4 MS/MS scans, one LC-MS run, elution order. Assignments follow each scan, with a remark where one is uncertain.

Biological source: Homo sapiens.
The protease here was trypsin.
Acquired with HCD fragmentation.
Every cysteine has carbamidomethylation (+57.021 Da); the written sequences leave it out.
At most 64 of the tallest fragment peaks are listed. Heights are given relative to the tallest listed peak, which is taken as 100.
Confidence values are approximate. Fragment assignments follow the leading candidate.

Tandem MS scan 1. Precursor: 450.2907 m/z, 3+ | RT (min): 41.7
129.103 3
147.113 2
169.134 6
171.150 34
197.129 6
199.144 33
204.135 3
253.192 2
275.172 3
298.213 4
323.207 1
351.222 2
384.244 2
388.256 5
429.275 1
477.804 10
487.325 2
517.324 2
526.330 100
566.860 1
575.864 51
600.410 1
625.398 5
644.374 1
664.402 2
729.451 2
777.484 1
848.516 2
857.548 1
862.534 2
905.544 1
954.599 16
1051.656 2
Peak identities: 147.113: y1+ | 204.135: y2+ | 275.172: y3+ | 388.256: y4+ | 487.325: y5+ | 600.410: y6+ | 729.451: y7+ | 857.548: y8+ | 429.275: y8++ | 954.599: y9+ | 477.804: y9++ | 1051.656: y10+ | 526.330: y10++ | 351.222: y10+++ | 575.864: y11++ | 384.244: y11+++ | 625.398: y12++ | 199.144: b2+ | 298.213: b3+ | 862.534: b8+ | 129.103: y1-H2O+ | 517.324: y10-H2O++ | 566.860: y11-H2O++ | 171.150: a2+ | 169.134: internal VP-CO | 197.129: internal VP | 323.207: internal PPK | 664.402: internal PPKELV
Peptide matches:
1) VVVPPKELVLAGK	99%
Share of listed intensity explained: 98%; Cleavages seen: 12 of 12; Organism: Homo sapiens; Stretches of unproven order: none

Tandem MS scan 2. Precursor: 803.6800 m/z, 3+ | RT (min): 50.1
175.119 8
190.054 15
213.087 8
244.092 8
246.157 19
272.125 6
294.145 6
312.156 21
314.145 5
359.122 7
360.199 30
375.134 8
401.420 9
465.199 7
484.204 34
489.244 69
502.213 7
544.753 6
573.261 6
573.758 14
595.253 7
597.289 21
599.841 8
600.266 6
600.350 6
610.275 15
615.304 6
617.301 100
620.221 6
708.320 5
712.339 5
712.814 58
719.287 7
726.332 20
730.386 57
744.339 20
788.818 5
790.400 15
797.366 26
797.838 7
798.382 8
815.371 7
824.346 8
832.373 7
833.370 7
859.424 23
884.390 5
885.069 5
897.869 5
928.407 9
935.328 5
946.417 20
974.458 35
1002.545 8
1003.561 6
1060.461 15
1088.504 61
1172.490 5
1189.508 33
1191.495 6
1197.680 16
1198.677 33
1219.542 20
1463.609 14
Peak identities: 175.119: y1+ | 246.157: y2+ | 360.199: y3+ | 489.244: y4+ | 617.301: y5+ | 730.386: y6+ | 859.424: y7+ | 974.458: y8+ | 1088.504: y9+ | 544.753: y9++ | 1219.542: y10+ | 610.275: y10++ | 1463.609: y12+ | 797.838: y13++ | 897.869: y15++ | 502.213: b5+ | 615.304: b6+ | 744.339: b7+ | 815.371: b8+ | 946.417: b9+ | 788.818: y13-H2O++ | 824.346: y14-H2O++ | 213.087: b2-H2O+ | 312.156: b3-H2O+ | 484.204: b5-H2O+ | 597.289: b6-H2O+ | 726.332: b7-H2O+ | 797.366: b8-H2O+ | 928.407: b9-H2O+ | 1172.490: b11-H2O+ | 244.092: internal EN | 272.125: internal VGD | 359.122: internal NDE | 375.134: internal EMN
Peptide matches:
1) ETVGDLEAMN(deam)EMNDELQENAR	90%
2) ETVGDLEAMNEMNDELQENAR via the M+1 peak	5%
A deamidated peptide is hard to tell from a heavier isotope of the unmodified one.
Share of listed intensity explained: 68%; Cleavages seen: 15 of 20; Organism: Homo sapiens; Stretches of unproven order: E1-D5, N10-E11

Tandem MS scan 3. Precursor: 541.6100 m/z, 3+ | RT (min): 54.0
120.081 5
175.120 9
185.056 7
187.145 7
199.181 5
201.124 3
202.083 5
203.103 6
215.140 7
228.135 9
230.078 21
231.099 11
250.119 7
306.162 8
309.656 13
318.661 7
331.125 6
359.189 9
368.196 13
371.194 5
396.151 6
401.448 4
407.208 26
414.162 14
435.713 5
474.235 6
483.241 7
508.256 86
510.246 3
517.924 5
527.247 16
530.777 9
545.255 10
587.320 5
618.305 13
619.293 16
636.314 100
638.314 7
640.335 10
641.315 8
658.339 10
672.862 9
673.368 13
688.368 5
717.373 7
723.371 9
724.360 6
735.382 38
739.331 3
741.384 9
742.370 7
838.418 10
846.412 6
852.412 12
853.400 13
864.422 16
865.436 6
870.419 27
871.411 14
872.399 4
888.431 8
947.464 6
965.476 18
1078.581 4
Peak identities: 175.120: y1+ | 306.162: y2+ | 407.208: y3+ | 508.256: y4+ | 636.314: y5+ | 318.661: y5++ | 735.382: y6+ | 368.196: y6++ | 864.422: y7+ | 965.476: y8+ | 483.241: y8++ | 230.078: b2+ | 331.125: b3+ | 545.255: b5+ | 658.339: b6+ | 888.431: b8+ | 618.305: y5-H2O+ | 619.293: y5-NH3+ | 309.656: y5-H2O++ | 717.373: y6-H2O+ | 359.189: y6-H2O++ | 846.412: y7-H2O+ | 947.464: y8-H2O+ | 474.235: y8-H2O++ | 530.777: y9-H2O++ | 587.320: y10-H2O++ | 688.368: y12-H2O++ | 414.162: b4-H2O+ | 527.247: b5-H2O+ | 640.335: b6-H2O+ | 641.315: b6-NH3+ | 741.384: b7-H2O+ | 742.370: b7-NH3+ | 870.419: b8-H2O+ | 871.411: b8-NH3+ | 202.083: a2+ | 187.145: internal TL-CO | 203.103: internal TT | 215.140: internal TL | 228.135: internal VQ | 231.099: internal TQ(deam)
Peptide matches:
1) DNTTLLTQ(deam)VQTTMR	99%
Share of listed intensity explained: 81%; Cleavages seen: 11 of 13; Organism: Homo sapiens; Stretches of unproven order: D1-N2, T4-L5

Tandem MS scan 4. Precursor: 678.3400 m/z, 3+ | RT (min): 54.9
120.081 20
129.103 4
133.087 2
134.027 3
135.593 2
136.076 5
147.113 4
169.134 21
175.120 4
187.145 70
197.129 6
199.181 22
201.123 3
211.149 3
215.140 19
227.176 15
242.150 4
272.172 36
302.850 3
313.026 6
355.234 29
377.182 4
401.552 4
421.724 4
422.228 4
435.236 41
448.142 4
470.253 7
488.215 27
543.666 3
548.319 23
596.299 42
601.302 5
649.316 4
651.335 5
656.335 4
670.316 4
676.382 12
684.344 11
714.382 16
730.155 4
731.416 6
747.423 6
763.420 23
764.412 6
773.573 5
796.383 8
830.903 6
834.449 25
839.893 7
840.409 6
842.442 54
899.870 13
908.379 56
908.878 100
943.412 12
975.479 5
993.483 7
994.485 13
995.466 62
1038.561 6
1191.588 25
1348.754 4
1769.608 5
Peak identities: 175.120: y1+ | 272.172: y2+ | 435.236: y3+ | 548.319: y4+ | 676.382: y5+ | 763.420: y6+ | 834.449: y7+ | 994.485: y8+ | 227.176: b2+ | 355.234: b3+ | 714.382: b6+ | 842.442: b7+ | 1038.561: b9+ | 830.903: y14-NH3++ | 199.181: a2+ | 488.215: internal QPDF | 120.081: immonium F | 136.076: immonium Y
Peptide matches:
1) LLQPDFQPVCASQLYPR via the M+1 peak	60%
2) LLQPDFQPVCASQ(deam)LYPR	30%
Organism: Homo sapiens